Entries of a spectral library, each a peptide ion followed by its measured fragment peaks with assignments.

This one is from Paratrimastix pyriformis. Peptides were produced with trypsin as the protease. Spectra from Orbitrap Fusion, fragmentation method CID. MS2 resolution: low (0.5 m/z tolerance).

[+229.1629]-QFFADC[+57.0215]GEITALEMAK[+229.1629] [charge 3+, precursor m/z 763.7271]
<pre>
* 230.23(0.02)
* 313.30(0.02)
* 314.21(0.02)
* 331.37(0.01)
* 374.27(0.01)
* 375.56(0.03)
* 376.34(0.53) y(1)
* 377.30(0.09) y(1) isotope
* 415.25(0.03)
* 429.34(0.02) y(2)-H2O
* 445.29(0.01)
* 446.35(0.02)
* 447.30(0.44) y(2)
* 448.25(0.11) y(2) isotope
* 482.90(0.01)
* 505.45(0.02)
* 528.20(0.02)
* 560.35(0.02) y(3)-H2O
* 578.38(0.34) y(3)
* 579.38(0.09) y(3) isotope
* 592.97(0.06) b(8)++
* 617.32(0.01)
* 649.63(0.10) b(9)++
* 652.35(0.02) b(3)
* 689.34(0.02) y(4)-H2O
* 691.07(0.23) b(10)-H2O++
* 700.11(0.15) b(10)++
* 707.38(0.25) y(4)
* 708.43(0.08) y(4) isotope
* 709.53(0.01)
* 723.38(0.02) b(4)
* 724.41(0.01) b(4) isotope
* 725.54(0.02)
* 726.68(0.91) y(11)++
* 735.60(0.19) b(11)++
* 783.14(0.01)
* 792.27(0.58) b(12)++
* 802.22(0.01)
* 820.47(0.10) y(5)
* 821.47(0.05)
* 838.41(0.02) b(5)
* 847.73(0.02)
* 856.80(1.00) b(13)++
* 858.16(0.03)
* 859.12(0.02)
* 891.64(0.03) y(6)
* 922.47(0.62)
* 957.35(0.18) b(15)++ or y(15)-H2O++
* 958.10(0.90)
* 992.56(0.03) y(7)
* 993.59(0.02) y(7) isotope
* 998.55(0.02)
* 999.43(0.01)
* 1184.70(0.06) b(8)
* 1185.77(0.05) b(8) isotope
* 1297.74(0.06) b(9)
* 1298.82(0.08)
* 1398.86(0.02) b(10)
* 1399.82(0.02) b(10) isotope
* 1469.84(0.03) b(11)
* 1470.89(0.03) b(11) isotope
</pre>
Est. probability: 0.99

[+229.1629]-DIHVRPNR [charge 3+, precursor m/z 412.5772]
<pre>
* 175.20(0.08) y(1)
* 230.27(0.02)
* 234.29(0.02)
* 239.28(0.02)
* 251.26(0.05)
* 272.04(0.02)
* 273.28(0.04)
* 284.33(0.08) b(5)+++
* 298.25(0.14) b(3)++ or y(7)+++
* 299.11(0.01)
* 312.85(0.02)
* 321.34(0.05) y(5)++
* 344.26(0.02)
* 345.29(0.61) b(1)
* 346.37(0.04)
* 347.67(0.03)
* 350.24(0.02)
* 359.78(0.03)
* 360.65(0.01)
* 368.21(0.03)
* 369.21(0.03)
* 372.62(0.02)
* 380.34(0.04)
* 381.37(0.08)
* 383.26(0.02)
* 386.52(0.21) y(3)
* 389.91(0.04) y(6)++
* 392.55(0.33)
* 395.05(0.02)
* 396.05(0.01)
* 397.67(0.05)
* 398.66(0.08)
* 401.17(0.14)
* 404.72(0.03)
* 406.90(0.56) precursor-H2O+++
* 407.87(0.02)
* 416.33(0.02)
* 417.32(0.04)
* 425.88(0.08) b(5)++
* 429.15(0.03)
* 430.39(0.02)
* 437.89(0.24)
* 446.43(1.00) y(7)++
* 458.24(0.12) b(2)
* 459.31(0.01) b(2) isotope
* 482.34(0.03)
* 483.28(0.04)
* 495.56(0.02)
* 503.99(0.04)
* 508.32(0.02)
* 509.26(0.02)
* 517.42(0.05)
* 522.61(0.02)
* 523.56(0.01)
* 525.31(0.05)
* 531.52(0.44) b(7)++
* 540.17(0.73)
* 567.30(0.01)
* 581.31(0.04)
* 595.32(0.09) b(3)
* 596.37(0.02) b(3) isotope
* 624.31(0.10)
* 625.29(0.02)
* 694.32(0.01)
</pre>
Est. probability: 0.99

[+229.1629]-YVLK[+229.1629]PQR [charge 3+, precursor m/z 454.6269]
<pre>
* 175.17(0.07) y(1)
* 226.20(0.03)
* 229.16(0.01)
* 230.23(0.05)
* 248.19(0.01)
* 340.40(0.02)
* 366.14(0.02)
* 383.24(0.06) y(3)-NH3
* 393.26(0.02) b(1)
* 400.23(0.05) y(3)
* 401.24(0.01) y(3) isotope
* 422.51(0.02)
* 433.34(0.02)
* 434.01(0.02)
* 435.86(0.04) y(5)++
* 436.54(0.02)
* 438.73(0.07)
* 440.03(0.01)
* 440.72(0.02)
* 443.23(0.01)
* 445.55(0.04)
* 446.35(0.03)
* 448.68(0.09) precursor-H2O+++
* 467.92(0.05)
* 481.85(0.47) b(4)++
* 485.27(0.06) y(6)++
* 492.28(0.03) b(2)
* 500.99(0.02)
* 518.68(0.02)
* 520.06(0.01)
* 530.45(0.02)
* 538.84(0.01)
* 539.46(0.01)
* 557.06(0.02)
* 557.86(0.02)
* 566.99(0.08)
* 580.32(0.07)
* 581.00(0.01)
* 594.55(0.38) b(6)++
* 603.49(1.00)
* 605.34(0.05) b(3)
* 617.53(0.02)
* 618.56(0.01)
* 679.43(0.02)
* 752.51(0.01)
</pre>
Est. probability: 0.99

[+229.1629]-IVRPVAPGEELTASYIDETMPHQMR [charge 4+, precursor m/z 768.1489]
<pre>
* 334.81(0.13) y(5)++
* 433.30(0.04) b(6)++
* 434.27(0.12) y(3)
* 492.05(0.10)
* 498.07(0.11)
* 515.64(0.11)
* 538.72(0.05)
* 544.85(0.17)
* 571.25(0.09) y(4)
* 572.57(0.08)
* 574.83(0.16) b(9)++
* 599.16(0.11)
* 629.39(0.07) y(10)++
* 639.60(0.22) b(10)++
* 643.05(0.05)
* 668.34(1.00) y(5)
* 669.40(0.24) y(5) isotope
* 670.22(0.06)
* 675.15(0.04)
* 696.23(0.36) b(11)++
* 724.25(0.05)
* 737.65(0.21) b(12)-H2O++
* 746.40(0.37) b(12)++
* 747.80(0.07)
* 751.98(0.06)
* 752.96(0.05)
* 757.79(0.23)
* 759.35(0.10)
* 760.57(0.06)
* 773.17(0.05) b(13)-H2O++
* 782.41(0.31) b(13)++ or y(6)-NH3
* 799.36(0.22) y(6)
* 800.39(0.05) y(6) isotope
* 816.36(0.34)
* 817.08(0.37)
* 825.72(0.52) b(14)++
* 879.66(0.12) b(22)+++
* 885.44(0.04)
* 893.32(0.07)
* 898.33(0.48)
* 900.48(0.17) y(7)
* 901.49(0.06) y(7) isotope
* 906.89(0.22) b(15)++
* 907.62(0.37)
* 922.49(0.20) b(23)+++
* 963.97(0.42) b(16)++
* 966.06(0.15) b(24)+++
* 972.74(0.05)
* 1020.95(0.15) b(17)++
* 1021.77(0.26)
* 1029.45(0.08) y(8)
* 1030.39(0.05) y(8) isotope
* 1086.35(0.14)
* 1127.07(0.08)
* 1127.82(0.21)
* 1136.39(0.12) b(19)++
* 1137.11(0.09)
* 1144.62(0.21) y(9)
* 1145.55(0.13) y(9) isotope
* 1193.16(0.06)
* 1202.03(0.12) b(20)++
* 1202.90(0.05)
* 1207.67(0.05)
* 1257.66(0.06) y(10)
</pre>
Est. probability: 0.99

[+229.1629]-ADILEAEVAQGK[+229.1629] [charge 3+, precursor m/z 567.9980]
<pre>
* 201.19(0.03)
* 272.25(0.05)
* 281.23(0.06)
* 299.14(0.03)
* 302.40(0.05)
* 316.67(0.04)
* 366.29(0.04)
* 376.21(0.21) y(1)
* 377.19(0.05) y(1) isotope
* 421.72(0.13) b(6)++ or y(6)-H2O++
* 432.19(0.03)
* 433.46(0.68) y(2)
* 447.36(0.05)
* 448.54(0.03)
* 473.20(0.03)
* 477.36(0.04)
* 486.27(0.52) b(7)++
* 490.25(0.16)
* 491.35(0.03)
* 493.47(0.03)
* 515.42(0.03)
* 521.77(0.03)
* 524.37(0.03)
* 526.74(0.05)
* 527.90(0.02)
* 531.78(0.04)
* 532.73(0.03)
* 534.94(0.02)
* 535.86(0.96) b(8)++
* 538.26(0.02)
* 541.44(0.03)
* 543.35(0.03) y(3)-H2O
* 544.25(0.03)
* 546.45(0.16)
* 547.56(0.04)
* 549.72(0.14)
* 550.40(0.13)
* 555.31(1.00)
* 556.55(0.06)
* 559.07(0.12)
* 560.38(0.03)
* 561.49(0.52) y(3)
* 586.36(0.03)
* 594.47(0.09)
* 603.43(0.09)
* 604.51(0.02)
* 606.41(0.19)
* 613.17(0.05)
* 615.48(0.07)
* 627.90(0.04)
* 632.34(0.19) y(4)
* 635.31(0.08)
* 642.38(0.05) b(4)
* 663.94(0.34) b(11)++
* 730.99(0.05)
* 771.47(0.10) b(5)
* 787.19(0.03)
* 842.41(0.05)
* 971.57(0.23) b(7)
* 972.76(0.03) b(7) isotope
* 985.30(0.04)
* 1070.65(0.05) b(8)
* 1099.58(0.02)
* 1141.79(0.04) b(9)
</pre>
Est. probability: 0.99